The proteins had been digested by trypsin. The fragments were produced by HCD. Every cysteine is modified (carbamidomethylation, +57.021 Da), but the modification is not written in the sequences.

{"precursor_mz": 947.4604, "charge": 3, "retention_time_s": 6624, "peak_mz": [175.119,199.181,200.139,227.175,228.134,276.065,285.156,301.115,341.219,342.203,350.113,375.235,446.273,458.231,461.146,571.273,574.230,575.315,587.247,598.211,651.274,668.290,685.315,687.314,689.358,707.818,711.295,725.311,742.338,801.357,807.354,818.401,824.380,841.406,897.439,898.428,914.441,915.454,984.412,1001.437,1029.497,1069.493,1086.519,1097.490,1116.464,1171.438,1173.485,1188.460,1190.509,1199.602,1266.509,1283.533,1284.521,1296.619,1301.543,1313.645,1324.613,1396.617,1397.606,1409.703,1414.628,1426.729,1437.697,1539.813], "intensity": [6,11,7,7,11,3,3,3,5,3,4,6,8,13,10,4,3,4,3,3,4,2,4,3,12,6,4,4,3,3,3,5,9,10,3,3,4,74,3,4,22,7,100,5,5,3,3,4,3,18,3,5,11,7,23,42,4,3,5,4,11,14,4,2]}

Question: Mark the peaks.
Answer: 175.119 -> y(1)+, 199.181 -> a(2)+, 200.139 -> int IN-CO, 227.175 -> b(2)+, 228.134 -> int IN, 276.065 -> int CD, 285.156 -> int NIG, 301.115 -> int DGQ, 341.219 -> int IIN, 342.203 -> b(3)+, 375.235 -> y(3)+, 446.273 -> y(4)+, 458.231 -> y(8)++, 461.146 -> int CDGQ, 571.273 -> b(5)+, 575.315 -> y(5)+, 668.290 -> b(6)-NH3+, 685.315 -> b(6)+, 689.358 -> y(6)+, 725.311 -> b(7)-NH3+, 742.338 -> b(7)+, 818.401 -> y(7)+, 824.380 -> b(8)-NH3+, 841.406 -> b(8)+, 897.439 -> y(8)-H2O+, 898.428 -> y(8)-NH3+, 915.454 -> y(8)+, 984.412 -> b(9)-NH3+, 1001.437 -> b(9)+, 1029.497 -> y(9)+, 1069.493 -> y(10)-NH3+, 1086.519 -> y(10)+, 1116.464 -> b(10)+, 1173.485 -> b(11)+, 1199.602 -> y(11)+, 1283.533 -> b(12)-H2O+, 1284.521 -> b(12)-NH3+, 1296.619 -> y(12)-NH3+, 1301.543 -> b(12)+, 1313.645 -> y(12)+, 1396.617 -> b(13)-H2O+, 1397.606 -> b(13)-NH3+, 1409.703 -> y(13)-NH3+, 1414.628 -> b(13)+, 1426.729 -> y(13)+, 1539.813 -> y(14)+

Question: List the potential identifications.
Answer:
1. IIDNDNGVCDGQIINIGNPENEASIR - 0.90

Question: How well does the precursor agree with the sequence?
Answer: Theoretical m/z = 947.4542, thus error = +6.6 ppm.